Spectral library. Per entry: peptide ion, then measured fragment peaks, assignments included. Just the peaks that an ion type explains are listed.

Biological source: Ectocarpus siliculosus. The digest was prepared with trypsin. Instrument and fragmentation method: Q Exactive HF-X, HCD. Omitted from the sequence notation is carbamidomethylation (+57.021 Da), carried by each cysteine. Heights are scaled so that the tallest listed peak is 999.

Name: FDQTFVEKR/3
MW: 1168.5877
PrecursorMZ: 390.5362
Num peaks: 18
84.045 60 imm. E-H2O
84.081 250 imm. K-NH3
88.040 34 imm. D
101.072 45 imm. Q
102.056 27 imm. E
120.081 999 imm. F
175.119 180 y1
235.107 50 a2
263.104 28 b2
303.214 96 y2
432.257 113 y3
445.248 50 y7-H2O^2
445.743 97 y7-NH3^2
477.233 38 int TFVE
511.766 54 y8^2
531.325 111 y4
678.394 85 y5
779.441 99 y6
Conf.: almost certain

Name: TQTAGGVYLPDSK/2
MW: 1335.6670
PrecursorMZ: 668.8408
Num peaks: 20
101.071 99 imm. Q
129.103 999 y1-H2O
130.086 155 y1-NH3
136.076 800 imm. Y
147.113 275 y1
212.103 185 b2-H2O
213.087 155 b2-NH3
230.114 844 b2
234.146 299 y2
313.150 129 b3-H2O
331.161 132 b3
446.224 979 y4
559.307 149 y5
659.832 103 precursor-H2O^2
722.368 240 y6
878.450 112 y8
917.470 173 y9-H2O
935.484 357 y9
1006.524 225 y10
1107.571 340 y11
Conf.: almost certain

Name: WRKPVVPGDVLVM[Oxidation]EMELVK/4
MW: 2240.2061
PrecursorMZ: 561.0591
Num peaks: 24
159.092 89 imm. W
227.139 110 b3-H2O^2
246.182 120 y2
270.108 500 int PGD
359.267 108 y3
369.177 284 int VPGD
416.221 103 y7-CH4SO^2
448.216 88 y7^2
482.264 92 int PGDVL
488.308 151 y4
518.290 847 b9^2
567.823 999 b10^2
619.354 148 y5
624.366 598 b11^2
673.901 191 b12^2
738.476 95 a6
748.391 220 y6
766.477 481 b6
831.430 339 y7-CH4SO
895.427 598 y7
930.495 151 y8-CH4SO
994.485 186 y8
1035.576 161 b9
1134.632 89 b10
Conf.: highly likely
Runners-up: WRKPVVPGDVLVMEM[Oxidation]ELVK, less likely

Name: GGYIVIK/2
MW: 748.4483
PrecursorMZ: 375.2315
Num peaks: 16
72.082 999 imm. V
84.081 153 imm. K-NH3
86.097 408 imm. L/I
87.056 138 a2
115.051 130 b2
129.103 322 y1-H2O
130.087 182 y1-NH3
136.076 697 imm. Y
147.113 634 y1
242.187 30 y2-H2O
260.197 228 y2
278.115 90 b3
318.210 48 y5^2
359.266 199 y3
472.349 195 y4
635.418 31 y5
Conf.: highly likely

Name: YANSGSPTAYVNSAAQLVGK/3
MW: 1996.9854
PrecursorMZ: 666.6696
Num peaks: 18
147.113 351 y1
204.135 577 y2
207.113 344 a2
235.107 303 b2
303.203 278 y3
416.286 191 y4
580.240 214 b6
615.381 455 y6
686.425 289 y7
760.316 204 b8-H2O
773.455 461 y8
831.359 234 b9-H2O
832.348 301 b9-NH3
849.381 501 b9
870.469 271 y9-NH3
887.495 999 y9
986.578 220 y10
1012.438 276 b10
Conf.: almost certain